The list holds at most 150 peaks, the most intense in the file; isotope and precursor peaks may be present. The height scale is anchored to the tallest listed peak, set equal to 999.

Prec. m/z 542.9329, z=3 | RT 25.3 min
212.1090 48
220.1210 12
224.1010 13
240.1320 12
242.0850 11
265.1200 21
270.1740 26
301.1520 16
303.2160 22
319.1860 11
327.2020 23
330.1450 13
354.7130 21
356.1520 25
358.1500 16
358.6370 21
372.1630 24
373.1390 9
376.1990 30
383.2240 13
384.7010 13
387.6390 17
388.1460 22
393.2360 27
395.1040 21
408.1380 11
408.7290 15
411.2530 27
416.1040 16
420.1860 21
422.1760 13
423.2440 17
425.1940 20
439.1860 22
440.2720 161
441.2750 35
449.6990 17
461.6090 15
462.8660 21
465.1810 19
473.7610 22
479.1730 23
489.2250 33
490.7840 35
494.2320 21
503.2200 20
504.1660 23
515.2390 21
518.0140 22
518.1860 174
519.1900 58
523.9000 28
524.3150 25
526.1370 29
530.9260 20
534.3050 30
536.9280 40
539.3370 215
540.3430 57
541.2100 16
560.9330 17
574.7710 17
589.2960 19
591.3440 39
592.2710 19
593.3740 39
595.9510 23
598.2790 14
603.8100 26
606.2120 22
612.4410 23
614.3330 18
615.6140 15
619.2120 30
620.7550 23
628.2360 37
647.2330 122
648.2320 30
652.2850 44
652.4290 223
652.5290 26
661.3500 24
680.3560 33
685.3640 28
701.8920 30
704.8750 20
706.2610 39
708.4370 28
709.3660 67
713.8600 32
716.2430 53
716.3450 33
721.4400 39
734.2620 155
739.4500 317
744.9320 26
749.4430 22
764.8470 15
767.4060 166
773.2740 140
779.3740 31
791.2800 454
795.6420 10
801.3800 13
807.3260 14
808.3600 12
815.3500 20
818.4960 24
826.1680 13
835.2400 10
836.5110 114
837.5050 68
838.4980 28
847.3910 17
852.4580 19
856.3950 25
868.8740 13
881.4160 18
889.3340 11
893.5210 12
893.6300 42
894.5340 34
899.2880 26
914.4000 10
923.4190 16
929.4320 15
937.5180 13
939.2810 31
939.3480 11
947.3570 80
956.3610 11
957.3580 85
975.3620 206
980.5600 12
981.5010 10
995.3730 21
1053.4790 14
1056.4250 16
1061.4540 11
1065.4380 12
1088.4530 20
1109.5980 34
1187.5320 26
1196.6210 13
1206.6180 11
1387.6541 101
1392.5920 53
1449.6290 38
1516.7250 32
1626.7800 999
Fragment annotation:
303.2160: y2
440.2720: y3
539.3370: y4
270.1740: y4++
652.4290: y5
739.4500: y6
836.5110: y7
893.5210: y8
980.5600: y9
490.7840: y9++
1109.5980: y10
1206.6180: y11
603.8100: y11++
518.1860: b4
647.2330: b5
734.2620: b6
791.2800: b7
975.3620: b9
1088.4530: b10
1187.5320: b11
423.2440: y3-NH3
721.4400: y6-H2O
818.4960: y7-H2O
716.2430: b6-H2O
773.2740: b7-H2O
957.3580: b9-H2O
536.9280: precursor-H2O+++
1626.7800: precursor
393.2360: internal VHR
534.3050: internal PSIVH
441.2750: y3 isotope
519.1900: b4 isotope
540.3430: y4 isotope
648.2320: b5 isotope
Proposed peptides: {"QEYD[Dehydrated]ESGPSIVHRK": "fair", "QEYDE[Dehydrated]SGPSIVHRK": "speculative", "QE[Dehydrated]YDESGPSIVHRK": "speculative"}
Neutral mass: 1625.777 Da

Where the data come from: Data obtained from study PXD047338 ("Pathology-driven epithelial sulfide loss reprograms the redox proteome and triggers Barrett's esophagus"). Derived from Homo sapiens. Experimental condition: material: esophageal biopsy. Proteins were subjected to digestion with trypsin. Measurements were performed with timsTOF Pro 2 as the instrument.